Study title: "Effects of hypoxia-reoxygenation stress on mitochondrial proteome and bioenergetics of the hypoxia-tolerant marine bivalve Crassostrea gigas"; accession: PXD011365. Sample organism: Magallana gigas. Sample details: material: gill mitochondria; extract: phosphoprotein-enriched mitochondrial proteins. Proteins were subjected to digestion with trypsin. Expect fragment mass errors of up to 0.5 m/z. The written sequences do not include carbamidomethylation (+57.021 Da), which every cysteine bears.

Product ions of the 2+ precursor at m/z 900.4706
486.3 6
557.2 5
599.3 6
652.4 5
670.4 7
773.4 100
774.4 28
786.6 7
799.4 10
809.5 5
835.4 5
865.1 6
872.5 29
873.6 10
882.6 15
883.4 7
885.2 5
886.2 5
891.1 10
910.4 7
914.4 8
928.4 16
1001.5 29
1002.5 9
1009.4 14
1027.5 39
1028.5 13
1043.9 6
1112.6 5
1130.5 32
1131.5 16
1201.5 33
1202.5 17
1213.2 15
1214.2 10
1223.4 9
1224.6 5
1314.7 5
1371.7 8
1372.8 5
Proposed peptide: ISDLGLAEEVPEGETIK
Assignment confidence: very likely
Alternative assignments: none
Mods: none; Molecular formula: C78H130N18O30; Monoisotopic mass: 1798.9200 Da; Backbone bonds with an ion: 7 of 16; Measured neutral mass: 1798.927 Da
Ion assignments: y7 773.4 | y8 +V 872.5 | y9 +E 1001.5 | y10 +E 1130.5 | y11 +A 1201.5 | y12 +L 1314.7 | y13 +G 1371.7 | b5 486.3 | b6 +L 599.3 | b7 +A 670.4 | b8 +E 799.4 | b9 +E 928.4 | b10 +V 1027.5 | y10-H2O 1112.6 | b7-H2O 652.4 | b9-H2O 910.4 | y7 isotope 774.4 | y8 isotope 873.6 | y9 isotope 1002.5 | b10 isotope 1028.5 | y10 isotope 1131.5 | y11 isotope 1202.5 | y13 isotope 1372.8